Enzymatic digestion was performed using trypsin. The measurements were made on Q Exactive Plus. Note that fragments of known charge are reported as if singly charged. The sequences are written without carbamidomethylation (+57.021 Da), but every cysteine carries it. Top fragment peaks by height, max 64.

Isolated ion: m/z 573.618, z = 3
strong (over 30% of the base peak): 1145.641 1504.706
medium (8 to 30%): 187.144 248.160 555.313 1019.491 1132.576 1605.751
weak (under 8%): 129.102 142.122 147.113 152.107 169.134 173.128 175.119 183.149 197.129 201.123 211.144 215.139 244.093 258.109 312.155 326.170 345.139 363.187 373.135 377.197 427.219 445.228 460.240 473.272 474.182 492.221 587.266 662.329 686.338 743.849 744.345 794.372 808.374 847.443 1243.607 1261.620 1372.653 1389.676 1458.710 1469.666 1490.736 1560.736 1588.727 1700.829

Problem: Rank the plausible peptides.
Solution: LTDQEIGDGKGLDMAR
Estimated confidence: 0.99

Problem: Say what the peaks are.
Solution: {"y1": 175.119, "y3": 377.197, "y4": 492.221, "y6": 662.329, "y8": 847.443, "y10": 1019.491, "y11": 1132.576, "y12": 1261.620, "y13": 1389.676, "y14": 1504.706, "y15": 1605.751, "b2": 215.139, "b5": 587.266, "y12-H2O": 1243.607, "y13-NH3": 1372.653, "y13-H2O++": 686.338, "y14-H2O++": 743.849, "y14-NH3++": 744.345, "y15-NH3": 1588.727, "y15-H2O++": 794.372, "b2-H2O": 197.129, "b3-H2O": 312.155, "a2": 187.144, "internal DQ": 244.093, "internal QE": 258.109, "internal TDQ": 345.139, "internal DQE": 373.135, "internal TDQE": 474.182}

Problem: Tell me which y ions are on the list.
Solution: y1, y3, y4, y6, y8, y10, y11, y12, y13, y14 and y15.

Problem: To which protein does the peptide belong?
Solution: Brefeldin A-inhibited guanine nucleotide-exchange protein 2 (ARFGEF2, Q9Y6D5), residues 596 to 611.

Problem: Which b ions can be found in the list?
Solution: b2 and b5.